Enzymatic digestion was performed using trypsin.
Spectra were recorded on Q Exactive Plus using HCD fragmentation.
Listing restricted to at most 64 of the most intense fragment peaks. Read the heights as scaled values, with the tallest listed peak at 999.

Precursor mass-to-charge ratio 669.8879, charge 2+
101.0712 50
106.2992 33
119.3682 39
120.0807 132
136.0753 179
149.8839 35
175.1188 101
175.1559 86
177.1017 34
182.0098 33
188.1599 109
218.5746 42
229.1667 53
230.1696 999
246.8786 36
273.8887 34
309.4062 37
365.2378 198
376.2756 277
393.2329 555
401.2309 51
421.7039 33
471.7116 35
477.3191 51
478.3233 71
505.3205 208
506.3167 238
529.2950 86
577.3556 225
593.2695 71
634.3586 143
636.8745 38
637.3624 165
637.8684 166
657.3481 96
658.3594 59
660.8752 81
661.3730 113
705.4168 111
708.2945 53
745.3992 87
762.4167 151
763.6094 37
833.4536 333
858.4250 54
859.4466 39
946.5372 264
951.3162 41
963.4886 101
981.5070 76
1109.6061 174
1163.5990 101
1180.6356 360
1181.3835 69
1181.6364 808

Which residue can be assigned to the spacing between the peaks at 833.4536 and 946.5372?
For a gap of 113.0836, the match is leucine or isoleucine (L/I), with residue mass 113.0841.

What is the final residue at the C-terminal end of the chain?
K (lysine).

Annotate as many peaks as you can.
y1 +K[TMT6plex] at 376.2756; y2 +E at 505.3205; y3 +E at 634.3586; y4 +Q at 762.4167; y5 +A at 833.4536; y6 +L at 946.5372; b1 +[TMT6plex]-Y at 393.2329; b2 +L at 506.3167; b3 +A at 577.3556; b4 +Q at 705.4168; b6 +EE at 963.4886; y4-NH3 at 745.3992; a1 at 365.2378; a2 at 478.3233; precursor-H2O^2 at 660.8752; precursor-NH3^2 at 661.3730; imm(Q) at 101.0712; imm(Y) at 136.0753; intact tag at 230.1696

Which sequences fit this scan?
1. [TMT6plex]-YLAQEEK[TMT6plex]: 99%

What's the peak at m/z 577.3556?
m/z 577.3556 is identified as b3, representing the first 3 residues (YLA), charge 1+.

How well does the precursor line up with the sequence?
With a calculated m/z of 669.8871, the error comes to +1.2 ppm.